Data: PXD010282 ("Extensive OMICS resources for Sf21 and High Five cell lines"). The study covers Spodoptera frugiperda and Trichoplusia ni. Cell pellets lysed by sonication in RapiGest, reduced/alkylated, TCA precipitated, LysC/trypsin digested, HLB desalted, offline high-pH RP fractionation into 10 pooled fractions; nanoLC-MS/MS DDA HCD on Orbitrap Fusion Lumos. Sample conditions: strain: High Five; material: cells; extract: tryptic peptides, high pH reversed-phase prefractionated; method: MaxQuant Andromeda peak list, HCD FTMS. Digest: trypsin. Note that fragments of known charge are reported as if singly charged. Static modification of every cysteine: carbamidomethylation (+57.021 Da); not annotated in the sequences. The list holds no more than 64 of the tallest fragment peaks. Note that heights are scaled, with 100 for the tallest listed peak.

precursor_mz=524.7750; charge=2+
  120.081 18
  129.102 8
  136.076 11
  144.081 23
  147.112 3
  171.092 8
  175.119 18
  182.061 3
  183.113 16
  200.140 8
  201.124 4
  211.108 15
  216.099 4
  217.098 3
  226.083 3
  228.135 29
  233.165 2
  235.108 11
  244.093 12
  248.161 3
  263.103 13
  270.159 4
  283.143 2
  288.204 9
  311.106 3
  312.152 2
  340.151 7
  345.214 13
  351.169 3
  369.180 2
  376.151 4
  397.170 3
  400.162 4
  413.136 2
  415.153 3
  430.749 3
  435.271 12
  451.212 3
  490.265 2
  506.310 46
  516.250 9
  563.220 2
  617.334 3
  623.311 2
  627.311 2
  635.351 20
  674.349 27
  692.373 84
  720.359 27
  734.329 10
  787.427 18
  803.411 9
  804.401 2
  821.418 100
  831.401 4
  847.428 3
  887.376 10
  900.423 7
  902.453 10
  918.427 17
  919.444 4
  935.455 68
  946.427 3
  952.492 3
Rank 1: LNEGEAFLR (99%)
Modifications: none | Chemical formula: C46H73N13O15 | Mass error: +0.5 ppm | Explained intensity: 61% | Backbone bonds with an ion: 8 of 8 | Measured neutral mass: 1047.535 Da | Order not shown by the fragments: none
What each peak is:
175.119	y1 +R
288.204	y2 +L
435.271	y3 +F
506.310	y4 +A
635.351	y5 +E
692.373	y6 +G
821.418	y7 +E
935.455	y8 +N
228.135	b2 +LN
803.411	y7-H2O
918.427	y8-NH3
211.108	b2-NH3
340.151	b3-NH3
397.170	b4-NH3
200.140	a2
216.099	int(NE-CO)
226.083	int(NE-H2O)
244.093	int(NE)
120.081	Imm-F